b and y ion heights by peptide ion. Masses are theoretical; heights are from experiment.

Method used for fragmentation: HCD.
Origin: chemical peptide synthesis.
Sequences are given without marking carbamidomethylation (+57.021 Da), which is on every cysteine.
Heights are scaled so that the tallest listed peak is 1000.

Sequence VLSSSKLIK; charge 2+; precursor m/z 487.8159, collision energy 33
147.113 | 185 <y(1)>
213.160 | 226 <b(2)>
260.197 | 45 <y(2)>
300.192 | 22 <b(3)>
338.224 | 12 <y(6)^2>
373.281 | 60 <y(3)>
381.740 | 98 <y(7)^2>
438.282 | 145 <y(8)^2>
501.376 | 48 <y(4)>
588.408 | 71 <y(5)>
602.351 | 6 <b(6)>
675.440 | 123 <y(6)>
715.435 | 40 <b(7)>
762.472 | 1000 <y(7)>
828.519 | 24 <b(8)>
875.556 | 236 <y(8)>

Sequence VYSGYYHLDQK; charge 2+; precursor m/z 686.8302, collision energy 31
147.113 | 83 <y(1)>
263.139 | 327 <b(2)>
275.171 | 226 <y(2)>
320.674 | 5 <y(5)^2>
350.171 | 55 <b(3)>
390.198 | 129 <y(3)>
402.206 | 25 <y(6)^2>
407.193 | 32 <b(4)>
483.738 | 31 <y(7)^2>
503.282 | 180 <y(4)>
512.248 | 93 <y(8)^2>
555.764 | 295 <y(9)^2>
570.256 | 27 <b(5)>
637.296 | 258 <y(10)^2>
640.341 | 313 <y(5)>
733.319 | 11 <b(6)>
803.405 | 256 <y(6)>
870.378 | 59 <b(7)>
966.468 | 96 <y(7)>
983.462 | 42 <b(8)>
1023.489 | 251 <y(8)>
1098.489 | 139 <b(9)>
1110.521 | 1000 <y(9)>
1226.548 | 24 <b(10)>
1273.585 | 143 <y(10)>

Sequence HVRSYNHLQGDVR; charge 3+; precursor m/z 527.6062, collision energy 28
175.119 | 68 <y(1)>
237.135 | 23 <b(2)>
274.187 | 970 <y(2)>
379.191 | 29 <b(6)^2>
389.214 | 29 <y(3)>
412.722 | 37 <y(7)^2>
446.236 | 91 <y(4)>
447.720 | 389 <b(7)^2>
504.262 | 223 <b(8)^2>
568.291 | 152 <b(9)^2>
574.294 | 359 <y(5)>
596.802 | 26 <b(10)^2>
643.331 | 16 <b(5)>
654.316 | 1000 <b(11)^2>
672.842 | 36 <y(11)^2>
687.378 | 155 <y(6)>
703.850 | 34 <b(12)^2>
757.374 | 126 <b(6)>
894.433 | 66 <b(7)>

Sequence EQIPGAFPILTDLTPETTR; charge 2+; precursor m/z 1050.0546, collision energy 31
175.119 | 77 <y(1)>
258.108 | 1000 <b(2)>
276.167 | 28 <y(2)>
371.193 | 172 <b(3)>
377.214 | 57 <y(3)>
525.267 | 10 <b(5)>
596.304 | 94 <b(6)>
603.310 | 416 <y(5)>
678.872 | 126 <y(12)^2>
704.357 | 196 <y(6)>
743.372 | 167 <b(7)>
752.406 | 101 <y(13)^2>
817.441 | 245 <y(7)>
840.425 | 10 <b(8)>
864.962 | 674 <y(16)^2>
921.504 | 101 <y(17)^2>
932.468 | 166 <y(8)>
1033.516 | 332 <y(9)>
1146.600 | 213 <y(10)>
1259.684 | 74 <y(11)>
1356.737 | 934 <y(12)>
1503.805 | 151 <y(13)>
1631.864 | 18 <y(15)>
1728.917 | 159 <y(16)>

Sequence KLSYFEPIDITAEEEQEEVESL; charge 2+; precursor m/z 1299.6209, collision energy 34
132.102 | 140 <y(1)>
219.134 | 292 <y(2)>
242.186 | 90 <b(2)>
329.218 | 116 <b(3)>
348.177 | 92 <y(3)>
447.245 | 62 <y(4)>
492.282 | 126 <b(4)>
576.288 | 34 <y(5)>
639.350 | 259 <b(5)>
654.348 | 75 <b(11)^2>
689.866 | 35 <b(12)^2>
754.388 | 78 <b(13)^2>
768.393 | 1000 <b(6)>
818.909 | 88 <b(14)^2>
833.389 | 36 <y(7)>
865.445 | 60 <b(7)>
883.430 | 41 <b(15)^2>
978.529 | 323 <b(8)>
1011.981 | 110 <b(17)^2>
1093.556 | 321 <b(9)>
1206.641 | 322 <b(10)>
1307.688 | 140 <b(11)>
1378.725 | 106 <b(12)>
1507.768 | 68 <b(13)>
1636.810 | 22 <b(14)>

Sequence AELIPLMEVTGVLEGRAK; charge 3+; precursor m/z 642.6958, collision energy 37
147.113 | 150 <y(1)>
201.087 | 1000 <b(2)>
218.150 | 64 <y(2)>
314.171 | 589 <b(3)>
431.272 | 149 <y(4)>
560.315 | 146 <y(5)>
645.348 | 93 <y(12)^2>
673.399 | 216 <y(6)>
750.416 | 368 <y(14)^2>
772.468 | 82 <y(7)>
829.489 | 422 <y(8)>
930.537 | 557 <y(9)>
1029.605 | 275 <y(10)>
1158.648 | 300 <y(11)>
1289.688 | 319 <y(12)>

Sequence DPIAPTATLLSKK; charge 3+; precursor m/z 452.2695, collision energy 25
147.113 | 49 <y(1)>
213.087 | 188 <b(2)>
238.166 | 21 <y(4)^2>
275.208 | 9 <y(2)>
294.708 | 35 <y(5)^2>
326.171 | 155 <b(3)>
345.231 | 85 <y(6)^2>
362.240 | 120 <y(3)>
380.750 | 7 <y(7)^2>
397.208 | 144 <b(4)>
431.274 | 44 <y(8)^2>
475.324 | 262 <y(4)>
479.800 | 1000 <y(9)^2>
515.319 | 693 <y(10)^2>
571.861 | 333 <y(11)^2>
588.408 | 130 <y(5)>
595.309 | 33 <b(6)>
620.387 | 28 <y(12)^2>
666.346 | 51 <b(7)>
689.456 | 114 <y(6)>
760.493 | 69 <y(7)>
767.393 | 61 <b(8)>
861.540 | 69 <y(8)>
880.477 | 8 <b(9)>
958.593 | 87 <y(9)>

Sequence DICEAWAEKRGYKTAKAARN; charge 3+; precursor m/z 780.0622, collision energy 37
133.061 | 123 <y(1)>
229.118 | 272 <b(2)>
389.149 | 292 <b(3)>
431.236 | 173 <y(4)>
518.192 | 145 <b(4)>
559.331 | 98 <y(5)>
618.352 | 138 <y(11)^2>
630.368 | 131 <y(6)>
682.399 | 643 <y(12)^2>
731.416 | 371 <y(7)>
746.921 | 326 <y(13)^2>
782.439 | 667 <y(14)^2>
859.511 | 100 <y(8)>
875.479 | 1000 <y(15)^2>
910.998 | 911 <y(16)^2>
975.519 | 623 <y(17)^2>
989.994 | 96 <b(17)^2>
1055.534 | 725 <y(18)^2>
1079.596 | 114 <y(10)>

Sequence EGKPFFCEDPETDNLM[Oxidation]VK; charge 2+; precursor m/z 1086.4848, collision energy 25
147.113 | 31 <y(1)>
246.181 | 102 <y(2)>
315.166 | 123 <b(3)>
393.217 | 126 <y(3)>
412.219 | 23 <b(4)>
506.301 | 43 <y(4)>
559.287 | 132 <b(5)>
620.344 | 310 <y(5)>
706.356 | 155 <b(6)>
735.371 | 54 <y(6)>
807.345 | 30 <y(13)^2>
836.418 | 71 <y(7)>
866.387 | 42 <b(7)>
890.380 | 32 <b(15)^2>
929.405 | 619 <y(15)^2>
963.898 | 58 <b(16)^2>
993.453 | 139 <y(16)^2>
995.429 | 91 <b(8)>
1013.432 | 81 <b(17)^2>
1021.964 | 150 <y(17)^2>
1062.514 | 1000 <y(9)>
1110.456 | 773 <b(9)>
1177.541 | 177 <y(10)>
1306.583 | 122 <y(11)>
1336.551 | 58 <b(11)>
1466.614 | 179 <y(12)>
1552.626 | 99 <b(13)>
1613.682 | 127 <y(13)>
1666.669 | 28 <b(14)>
1760.751 | 24 <y(14)>
1779.753 | 30 <b(15)>
1857.803 | 272 <y(15)>

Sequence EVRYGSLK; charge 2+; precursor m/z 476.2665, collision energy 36
147.113 | 922 <y(1)>
229.118 | 28 <b(2)>
260.197 | 123 <y(2)>
347.229 | 18 <y(3)>
385.219 | 182 <b(3)>
404.250 | 58 <y(4)>
411.745 | 106 <y(7)^2>
567.314 | 78 <y(5)>
605.304 | 191 <b(5)>
692.336 | 1000 <b(6)>
723.415 | 109 <y(6)>
805.420 | 336 <b(7)>

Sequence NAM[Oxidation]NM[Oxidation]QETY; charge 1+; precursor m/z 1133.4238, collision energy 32
186.087 | 155 <b(2)>
283.129 | 192 <y(2)>
333.123 | 604 <b(3)>
447.166 | 565 <b(4)>
540.230 | 133 <y(4)>
594.201 | 1000 <b(5)>
687.265 | 157 <y(5)>
722.260 | 224 <b(6)>
801.308 | 112 <y(6)>
851.302 | 212 <b(7)>
948.344 | 119 <y(7)>